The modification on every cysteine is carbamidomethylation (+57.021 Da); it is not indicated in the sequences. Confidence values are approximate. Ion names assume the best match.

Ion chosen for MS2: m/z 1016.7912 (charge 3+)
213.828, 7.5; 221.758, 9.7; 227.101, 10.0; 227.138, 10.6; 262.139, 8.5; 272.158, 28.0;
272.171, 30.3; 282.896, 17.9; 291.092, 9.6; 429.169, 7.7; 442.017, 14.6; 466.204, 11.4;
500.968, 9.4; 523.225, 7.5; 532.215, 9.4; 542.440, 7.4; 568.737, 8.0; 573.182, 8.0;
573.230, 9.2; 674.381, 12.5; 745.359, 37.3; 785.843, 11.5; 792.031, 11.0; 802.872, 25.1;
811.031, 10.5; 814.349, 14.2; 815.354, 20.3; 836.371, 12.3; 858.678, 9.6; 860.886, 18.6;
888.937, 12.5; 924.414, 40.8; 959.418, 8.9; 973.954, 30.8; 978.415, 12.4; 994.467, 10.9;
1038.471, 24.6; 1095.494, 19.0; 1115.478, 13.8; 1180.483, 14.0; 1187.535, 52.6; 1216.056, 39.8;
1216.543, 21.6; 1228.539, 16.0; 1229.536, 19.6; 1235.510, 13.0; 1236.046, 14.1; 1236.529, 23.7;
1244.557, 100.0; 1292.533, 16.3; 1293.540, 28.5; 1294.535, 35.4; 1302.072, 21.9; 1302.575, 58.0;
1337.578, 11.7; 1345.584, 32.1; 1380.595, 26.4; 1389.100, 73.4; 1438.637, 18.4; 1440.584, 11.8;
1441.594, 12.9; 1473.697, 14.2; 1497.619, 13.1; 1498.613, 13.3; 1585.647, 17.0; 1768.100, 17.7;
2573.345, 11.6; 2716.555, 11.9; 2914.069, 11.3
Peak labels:
ion	m/z
y6	674.38
y13++	745.36
y14++	802.87
y16++	924.41
y17++	973.95
y18++	1038.47
y19++	1095.49
y21++	1187.54
y22++	1216.06
y23++	1244.56
y24++	1302.07
y25++	1345.58
y26++	1389.10
y27++	1438.64
b3	272.16
y23-NH3++	1236.05
y24-NH3++	1293.54
y26-NH3++	1380.60
y24++ 13C	1302.58
Suggested sequence: TAVSSDGGPSNEVQDDGRSQEEEGSLLER (confidence 99%)
Modifications: none | Calculated monoisotopic mass: 3047.3552 Da | Mass error: -1.1 ppm | Matched intensity: 51% | Backbone bonds with an ion: 14 of 28 | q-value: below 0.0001 | Measured neutral mass: 3047.352 Da | Order taken from the database: T1-A2, P9-S10, Q14-D15, G17-E23, G24-R29

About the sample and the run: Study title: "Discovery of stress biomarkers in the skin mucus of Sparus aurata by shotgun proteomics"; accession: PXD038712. The sample was sourced from Sparus aurata. Experimental condition: material: skin mucus; treatment: hypoxia. Proteins were cut into peptides with trypsin. These spectra were measured on Q Exactive.